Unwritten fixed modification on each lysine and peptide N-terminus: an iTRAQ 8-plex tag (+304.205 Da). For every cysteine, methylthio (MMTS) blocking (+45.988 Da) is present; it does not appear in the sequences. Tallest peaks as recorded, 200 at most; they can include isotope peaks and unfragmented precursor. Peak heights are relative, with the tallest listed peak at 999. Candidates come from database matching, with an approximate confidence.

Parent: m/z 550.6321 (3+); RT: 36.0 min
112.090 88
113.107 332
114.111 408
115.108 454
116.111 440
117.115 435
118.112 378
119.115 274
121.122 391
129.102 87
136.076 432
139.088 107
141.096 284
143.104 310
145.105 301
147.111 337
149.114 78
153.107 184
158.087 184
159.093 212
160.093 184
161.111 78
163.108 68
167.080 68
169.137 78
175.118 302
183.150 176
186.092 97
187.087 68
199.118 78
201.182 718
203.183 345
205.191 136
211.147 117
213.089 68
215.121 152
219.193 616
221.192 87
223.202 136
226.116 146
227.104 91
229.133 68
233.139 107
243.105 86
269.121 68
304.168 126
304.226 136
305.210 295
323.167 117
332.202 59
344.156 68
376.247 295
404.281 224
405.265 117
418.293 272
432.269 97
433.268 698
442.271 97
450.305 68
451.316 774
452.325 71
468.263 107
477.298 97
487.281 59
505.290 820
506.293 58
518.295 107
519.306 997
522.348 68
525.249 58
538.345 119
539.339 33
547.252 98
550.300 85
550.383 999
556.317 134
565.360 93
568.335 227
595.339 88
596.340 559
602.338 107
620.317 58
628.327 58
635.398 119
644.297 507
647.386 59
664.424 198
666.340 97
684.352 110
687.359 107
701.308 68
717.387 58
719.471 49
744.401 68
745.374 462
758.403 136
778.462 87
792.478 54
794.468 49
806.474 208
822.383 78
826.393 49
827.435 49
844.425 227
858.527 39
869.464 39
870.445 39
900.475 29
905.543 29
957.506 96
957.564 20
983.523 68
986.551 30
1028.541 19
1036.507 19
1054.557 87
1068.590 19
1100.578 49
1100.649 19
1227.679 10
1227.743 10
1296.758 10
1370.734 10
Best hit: QYPLVTPNEER
ID confidence: confident
PTMs: only the fixed ones
Chemical formula: C66[13C]7H116N19[15N]O23
Explained intensity: 31%
Taxon: Homo sapiens
Observed mass: 1648.874 Da
Annotated peaks: {"113.107": "reporter ion", "114.111": "reporter ion", "115.108": "reporter ion", "116.111": "reporter ion", "117.115": "reporter ion", "118.112": "reporter ion", "119.115": "reporter ion", "121.122": "reporter ion", "136.076": "immonium Y", "175.118": "y1", "304.168": "y2", "433.268": "b1", "547.252": "y4", "568.335": "a2", "596.340": "b2", "644.297": "y5", "806.474": "b4", "826.393": "y7-H2O", "844.425": "y7", "905.543": "b5", "957.506": "y8", "1054.557": "y9"}

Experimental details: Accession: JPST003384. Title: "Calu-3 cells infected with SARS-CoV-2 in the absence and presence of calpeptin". Sample source (organism): Homo sapiens. Sample conditions: strain: Calu-3; material: cells. Peptides were generated by digestion with trypsin. Instrument for these spectra: TripleTOF 5600.